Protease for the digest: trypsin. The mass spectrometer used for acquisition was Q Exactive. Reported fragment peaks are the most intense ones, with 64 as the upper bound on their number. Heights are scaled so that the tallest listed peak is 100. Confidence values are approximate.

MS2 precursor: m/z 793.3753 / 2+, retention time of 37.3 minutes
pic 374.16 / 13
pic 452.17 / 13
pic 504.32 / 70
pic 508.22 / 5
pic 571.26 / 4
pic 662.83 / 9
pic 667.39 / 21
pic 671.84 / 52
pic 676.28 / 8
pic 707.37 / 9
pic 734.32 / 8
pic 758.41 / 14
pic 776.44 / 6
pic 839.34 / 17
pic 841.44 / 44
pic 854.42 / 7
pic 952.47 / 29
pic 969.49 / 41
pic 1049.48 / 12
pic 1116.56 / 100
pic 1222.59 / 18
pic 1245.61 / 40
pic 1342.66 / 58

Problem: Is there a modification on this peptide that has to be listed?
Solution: Yes, it carries propionamide on C7.

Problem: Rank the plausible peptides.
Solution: {"ENPEFQC[Propionamide]YPIFK": "90%"}

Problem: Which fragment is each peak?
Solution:
mz,ion
504.32,y4
662.83,y10-H2O++
667.39,y5
671.84,y10++
676.28,internal PEFQC[Propionamide]
839.34,internal PEFQC[Propionamide]Y
841.44,y6
952.47,y7-NH3
969.49,y7
1116.56,y8
1245.61,y9
1342.66,y10

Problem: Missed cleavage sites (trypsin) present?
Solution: No site was missed.